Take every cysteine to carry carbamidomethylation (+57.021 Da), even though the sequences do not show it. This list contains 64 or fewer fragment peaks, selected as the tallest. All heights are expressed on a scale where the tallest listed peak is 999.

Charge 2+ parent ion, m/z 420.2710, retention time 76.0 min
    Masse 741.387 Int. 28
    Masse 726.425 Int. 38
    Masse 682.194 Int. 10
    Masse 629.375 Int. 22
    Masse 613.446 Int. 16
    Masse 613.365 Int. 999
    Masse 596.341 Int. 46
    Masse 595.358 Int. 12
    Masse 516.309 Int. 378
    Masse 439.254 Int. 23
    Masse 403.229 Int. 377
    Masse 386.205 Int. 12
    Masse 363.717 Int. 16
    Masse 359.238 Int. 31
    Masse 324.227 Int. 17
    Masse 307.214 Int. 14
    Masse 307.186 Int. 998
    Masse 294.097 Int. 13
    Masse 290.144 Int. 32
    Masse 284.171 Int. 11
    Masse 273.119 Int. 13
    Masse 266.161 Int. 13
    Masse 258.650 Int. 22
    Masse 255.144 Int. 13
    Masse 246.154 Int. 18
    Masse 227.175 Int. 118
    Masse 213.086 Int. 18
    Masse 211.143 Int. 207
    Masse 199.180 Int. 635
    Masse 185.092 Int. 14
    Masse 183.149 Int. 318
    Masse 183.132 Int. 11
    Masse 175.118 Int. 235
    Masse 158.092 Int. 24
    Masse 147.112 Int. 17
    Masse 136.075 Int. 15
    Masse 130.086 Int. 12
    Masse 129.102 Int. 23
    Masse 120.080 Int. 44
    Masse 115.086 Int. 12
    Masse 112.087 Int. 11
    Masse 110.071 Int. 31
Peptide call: ILPLLDR
Estimated probability: 0.65
Could also be: LIPLLDR (prob. 0.30)
Annotation (first sequence): 613.365 is y5; 307.186 is y5^2; 199.180 is a2; 516.309 is y4; 403.229 is y3; 183.149 is LP-28 internal; 175.118 is y1; 211.143 is LP internal; 227.175 is b2; 596.341 is y5-17; 290.144 is y2; 158.092 is y1-17; 439.254 is PLLD internal; 324.227 is b3; 273.119 is y2-17; 386.205 is y3-17; 595.358 is y5-18; 112.087 is imm. R-17

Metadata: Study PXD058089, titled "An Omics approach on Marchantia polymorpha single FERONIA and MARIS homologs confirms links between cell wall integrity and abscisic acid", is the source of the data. The sample comes from Marchantia polymorpha. Experimental condition: run type: fraction series; material: thallus with rhizoids; pooled conditions: Tak-1, Tak-2, Mpfer-1, Mpmri-1; extract: strong cation exchange fractionation; fraction: SCX fraction 7. Digested with trypsin. Instrument used: Q Exactive Plus. Fragmentation used: HCD.